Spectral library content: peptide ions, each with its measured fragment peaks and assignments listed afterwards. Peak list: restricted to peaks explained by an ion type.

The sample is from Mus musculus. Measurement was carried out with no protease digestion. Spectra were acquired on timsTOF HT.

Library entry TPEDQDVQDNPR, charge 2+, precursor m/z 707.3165
    272.171/30 [y2]
    571.234/16 [b5]
    629.310/35 [y5]
    656.790/100 [y11++]
    698.311/21 [prec-H2O++]
    698.798/22 [prec-NH3++]
    728.379/14 [y6]
    843.408/20 [y7]
    896.370/16 [b8-NH3]
    971.462/29 [y8]
    1086.480/17 [y9]
How sure: 99%

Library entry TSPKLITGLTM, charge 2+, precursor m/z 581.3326
    251.109/16 [y2]
    403.205/11 [y4-H2O]
    456.283/13 [b9++]
    478.283/18 [y9-H2O++]
    487.288/12 [y9++]
    504.241/11 [y5-H2O]
    506.803/17 [b10++]
    522.255/10 [y5]
    527.322/19 [b5]
    572.325/31 [prec-H2O++]
    610.391/49 [int PKLITG]
    640.410/41 [b6]
    798.473/100 [b8]
    883.558/12 [a9]
    893.547/10 [b9-H2O]
    911.558/55 [b9]
    955.557/10 [y9-H2O]
    973.574/15 [y9]
    1012.600/22 [b10]
How sure: 99%

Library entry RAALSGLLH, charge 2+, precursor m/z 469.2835
    269.159/3 [y2]
    382.244/5 [y3]
    439.264/3 [y4]
    460.276/10 [prec-H2O++]
    460.773/14 [prec-NH3++]
    482.274/2 [b5-NH3]
    528.326/6 [a6]
    539.294/2 [b6-NH3]
    556.323/21 [b6]
    641.409/45 [a7]
    651.396/3 [b7-H2O]
    652.381/13 [b7-NH3]
    669.406/80 [b7]
    710.420/2 [y7]
    754.494/90 [a8]
    781.449/3 [y8]
    782.489/100 [b8]
How sure: 99%